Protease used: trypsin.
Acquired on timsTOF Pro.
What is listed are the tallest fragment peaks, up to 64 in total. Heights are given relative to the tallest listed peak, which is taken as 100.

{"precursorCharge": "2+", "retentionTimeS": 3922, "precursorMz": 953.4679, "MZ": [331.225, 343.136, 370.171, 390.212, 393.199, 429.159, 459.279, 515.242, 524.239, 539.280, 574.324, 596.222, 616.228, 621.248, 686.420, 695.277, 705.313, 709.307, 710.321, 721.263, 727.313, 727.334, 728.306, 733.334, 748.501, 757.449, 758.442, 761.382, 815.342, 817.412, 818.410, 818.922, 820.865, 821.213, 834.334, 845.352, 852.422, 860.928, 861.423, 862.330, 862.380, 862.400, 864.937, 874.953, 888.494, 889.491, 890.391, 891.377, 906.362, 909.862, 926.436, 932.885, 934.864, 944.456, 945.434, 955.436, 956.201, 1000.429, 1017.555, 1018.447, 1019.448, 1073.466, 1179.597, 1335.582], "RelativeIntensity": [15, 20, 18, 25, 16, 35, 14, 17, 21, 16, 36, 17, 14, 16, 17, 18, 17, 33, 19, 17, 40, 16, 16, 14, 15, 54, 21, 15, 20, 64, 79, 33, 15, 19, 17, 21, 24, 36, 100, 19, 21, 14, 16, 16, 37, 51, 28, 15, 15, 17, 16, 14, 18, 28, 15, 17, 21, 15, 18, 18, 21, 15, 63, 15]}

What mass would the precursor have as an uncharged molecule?
The expression (m/z − 1.00728) × 2 evaluates to 1904.921 Da.

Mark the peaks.
b4 370.17 | internal SPED 429.16 | b6-H2O 596.22 | y6 686.42 | b7-H2O 709.31 | b7 727.33 | y7 757.45 | y14++ 817.41 | y15-NH3++ 852.42 | y15++ 860.93 | y8 888.49 | b8 890.39 | precursor-H2O++ 944.46 | b9-H2O 1000.43 | b9 1018.45 | b9 M+1 1019.45 | y10 1179.60

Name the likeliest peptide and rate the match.
GQSPEDIYQMALNQALK - very high, 99%

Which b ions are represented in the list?
b4, b7, b8 and b9.

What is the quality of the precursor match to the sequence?
The computed m/z is 953.4724; the error is therefore -4.7 ppm.